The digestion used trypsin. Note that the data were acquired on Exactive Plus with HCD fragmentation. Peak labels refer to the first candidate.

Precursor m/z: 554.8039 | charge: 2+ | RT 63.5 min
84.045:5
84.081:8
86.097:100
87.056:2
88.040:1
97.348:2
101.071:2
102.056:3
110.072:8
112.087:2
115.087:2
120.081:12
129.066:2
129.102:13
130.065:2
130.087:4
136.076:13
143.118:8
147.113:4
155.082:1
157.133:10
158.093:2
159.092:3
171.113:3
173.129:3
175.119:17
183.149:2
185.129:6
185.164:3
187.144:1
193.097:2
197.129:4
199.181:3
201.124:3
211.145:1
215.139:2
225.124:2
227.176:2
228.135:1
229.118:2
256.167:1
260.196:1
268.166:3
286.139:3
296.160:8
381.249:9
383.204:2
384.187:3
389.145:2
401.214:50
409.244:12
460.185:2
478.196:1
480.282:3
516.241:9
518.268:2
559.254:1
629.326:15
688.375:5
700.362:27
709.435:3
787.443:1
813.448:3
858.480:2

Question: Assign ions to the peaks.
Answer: L/I immonium 86.097; y3 401.214; y6 700.362; y1 175.119; y5 629.326; b4 409.244; IA-CO internal 157.133; a4 381.249; y4 516.241; b3 296.160; IA internal 185.129; a1 84.045; a2 197.129; b5 480.282; a3 268.166; ID-CO internal 201.124; y3-NH3 384.187; E immonium 102.056; y7 813.448; Q immonium 101.071; R-NH3 immonium 112.087; y3-H2O 383.204; ID internal 229.118; y1-NH3 158.093; b2 225.124; D immonium 88.040; ALA internal 256.167

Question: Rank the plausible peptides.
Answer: [Gln->pyro-Glu]-QIALAIDPER 99%

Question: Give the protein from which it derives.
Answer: 5-hydroxybenzimidazole synthase BzaA (bzaA, Q2RHR4), residues 384 to 393; the same sequence is also encoded elsewhere (other genes: 2).

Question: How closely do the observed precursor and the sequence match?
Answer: Calc. m/z 554.8035, error +0.7 ppm.

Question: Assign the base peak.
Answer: m/z 86.097 represents L/I immonium, namely the immonium ion of leucine or isoleucine.

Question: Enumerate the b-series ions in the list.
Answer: b2, b3, b4 and b5.